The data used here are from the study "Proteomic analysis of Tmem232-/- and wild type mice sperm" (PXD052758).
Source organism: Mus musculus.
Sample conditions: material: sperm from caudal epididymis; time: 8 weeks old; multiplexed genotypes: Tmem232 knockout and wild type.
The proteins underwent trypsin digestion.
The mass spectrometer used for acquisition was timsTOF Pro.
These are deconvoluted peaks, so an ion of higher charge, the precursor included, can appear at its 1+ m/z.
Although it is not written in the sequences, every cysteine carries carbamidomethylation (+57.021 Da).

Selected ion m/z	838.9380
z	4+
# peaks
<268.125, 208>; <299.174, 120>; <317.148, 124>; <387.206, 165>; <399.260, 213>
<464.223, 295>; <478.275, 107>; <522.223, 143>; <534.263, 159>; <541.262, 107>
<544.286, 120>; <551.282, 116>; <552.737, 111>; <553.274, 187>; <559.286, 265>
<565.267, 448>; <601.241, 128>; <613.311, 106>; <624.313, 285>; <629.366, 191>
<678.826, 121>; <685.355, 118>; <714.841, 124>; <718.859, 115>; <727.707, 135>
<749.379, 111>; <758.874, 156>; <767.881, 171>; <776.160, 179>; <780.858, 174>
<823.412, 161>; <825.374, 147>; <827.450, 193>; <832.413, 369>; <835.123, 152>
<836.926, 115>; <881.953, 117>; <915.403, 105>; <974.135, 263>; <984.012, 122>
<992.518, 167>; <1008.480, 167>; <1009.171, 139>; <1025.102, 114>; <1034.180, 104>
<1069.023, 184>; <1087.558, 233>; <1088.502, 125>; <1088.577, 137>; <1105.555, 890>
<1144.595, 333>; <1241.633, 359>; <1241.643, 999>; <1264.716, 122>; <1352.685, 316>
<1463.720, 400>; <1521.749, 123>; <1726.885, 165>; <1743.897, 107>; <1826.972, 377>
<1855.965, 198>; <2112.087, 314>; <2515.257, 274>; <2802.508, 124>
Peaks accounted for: y7 at 827.450; y9 at 1087.558; y9^2 at 544.286; y10 at 1144.595; y11 at 1241.643; y12^2 at 685.355; y13^2 at 749.379; y22^3 at 835.123; b5 at 464.223; b6 at 565.267; b12^2 at 624.313; b18 at 1855.965; b19^2 at 992.518; b20 at 2112.087; y12-NH3 at 1352.685; b19-NH3^2 at 984.012
First choice: ASPHATPSTLHFPTSPIIQQPGPYFSHPAIR (fairly high)
PTMs: none
Bond coverage: 10 of 30
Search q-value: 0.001
Source protein: Nuclear factor 1 A-type (Nfia, Q02780)
Protein positions: 382-412
Order taken from the database: A1-A5, P7-T9, L10-F12, P13-I18, P23-Y24, F25-R31